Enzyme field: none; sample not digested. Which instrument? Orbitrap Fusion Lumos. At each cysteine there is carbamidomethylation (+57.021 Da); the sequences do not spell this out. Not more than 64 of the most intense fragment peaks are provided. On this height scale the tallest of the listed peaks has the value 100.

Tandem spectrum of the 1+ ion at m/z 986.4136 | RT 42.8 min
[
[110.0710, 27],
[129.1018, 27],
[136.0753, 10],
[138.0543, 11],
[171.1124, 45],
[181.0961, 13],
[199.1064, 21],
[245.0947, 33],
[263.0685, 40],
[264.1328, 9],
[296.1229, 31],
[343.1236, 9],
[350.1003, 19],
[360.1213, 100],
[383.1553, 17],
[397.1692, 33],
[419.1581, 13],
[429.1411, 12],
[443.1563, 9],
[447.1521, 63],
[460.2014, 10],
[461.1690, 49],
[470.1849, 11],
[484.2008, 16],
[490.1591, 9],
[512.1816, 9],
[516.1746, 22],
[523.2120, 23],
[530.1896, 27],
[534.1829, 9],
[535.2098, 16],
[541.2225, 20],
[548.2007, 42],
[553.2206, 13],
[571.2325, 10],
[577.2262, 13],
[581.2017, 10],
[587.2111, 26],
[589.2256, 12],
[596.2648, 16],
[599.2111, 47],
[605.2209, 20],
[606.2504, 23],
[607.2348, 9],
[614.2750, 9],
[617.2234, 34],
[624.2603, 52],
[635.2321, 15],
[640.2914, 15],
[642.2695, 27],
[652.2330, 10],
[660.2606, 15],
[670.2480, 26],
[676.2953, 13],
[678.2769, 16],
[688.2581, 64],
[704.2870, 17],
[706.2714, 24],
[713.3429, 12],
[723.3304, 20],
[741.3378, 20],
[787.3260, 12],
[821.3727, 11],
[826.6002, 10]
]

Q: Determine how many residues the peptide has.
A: Its length is 9 residues.

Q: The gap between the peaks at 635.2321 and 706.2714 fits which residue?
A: Measured gap 71.0393 versus residue mass 71.0371: a match to alanine (A).

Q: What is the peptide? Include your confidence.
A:
  TPM[+15.9949]DSSAVY - 99%

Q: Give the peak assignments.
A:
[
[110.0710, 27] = ?,
[129.1018, 27] = ?,
[136.0753, 10] = immonium Y,
[138.0543, 11] = ?,
[171.1124, 45] = a2,
[181.0961, 13] = ?,
[199.1064, 21] = b2,
[245.0947, 33] = ?,
[263.0685, 40] = ?,
[264.1328, 9] = ?,
[296.1229, 31] = ?,
[343.1236, 9] = ?,
[350.1003, 19] = internal M[+15.9949]DS,
[360.1213, 100] = internal PM[+15.9949]D,
[383.1553, 17] = ?,
[397.1692, 33] = b4-CH4SO,
[419.1581, 13] = ?,
[429.1411, 12] = ?,
[443.1563, 9] = b4-H2O,
[447.1521, 63] = internal PM[+15.9949]DS,
[460.2014, 10] = ?,
[461.1690, 49] = b4,
[470.1849, 11] = ?,
[484.2008, 16] = b5-CH4SO,
[490.1591, 9] = ?,
[512.1816, 9] = ?,
[516.1746, 22] = ?,
[523.2120, 23] = ?,
[530.1896, 27] = b5-H2O,
[534.1829, 9] = internal PM[+15.9949]DSS,
[535.2098, 16] = ?,
[541.2225, 20] = ?,
[548.2007, 42] = b5,
[553.2206, 13] = ?,
[571.2325, 10] = b6-CH4SO,
[577.2262, 13] = ?,
[581.2017, 10] = ?,
[587.2111, 26] = ?,
[589.2256, 12] = ?,
[596.2648, 16] = ?,
[599.2111, 47] = ?,
[605.2209, 20] = internal PM[+15.9949]DSSA,
[606.2504, 23] = ?,
[607.2348, 9] = a6,
[614.2750, 9] = ?,
[617.2234, 34] = b6-H2O,
[624.2603, 52] = ?,
[635.2321, 15] = b6,
[640.2914, 15] = ?,
[642.2695, 27] = b7-CH4SO,
[652.2330, 10] = ?,
[660.2606, 15] = ?,
[670.2480, 26] = ?,
[676.2953, 13] = ?,
[678.2769, 16] = a7,
[688.2581, 64] = b7-H2O,
[704.2870, 17] = ?,
[706.2714, 24] = b7,
[713.3429, 12] = ?,
[723.3304, 20] = ?,
[741.3378, 20] = b8-CH4SO,
[787.3260, 12] = b8-H2O,
[821.3727, 11] = ?,
[826.6002, 10] = ?
]

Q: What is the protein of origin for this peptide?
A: HMG box-containing protein 1 (HBP1, O60381, Homo sapiens), residues 360 to 368.

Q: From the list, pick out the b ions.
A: b2, b4, b5, b6 and b7.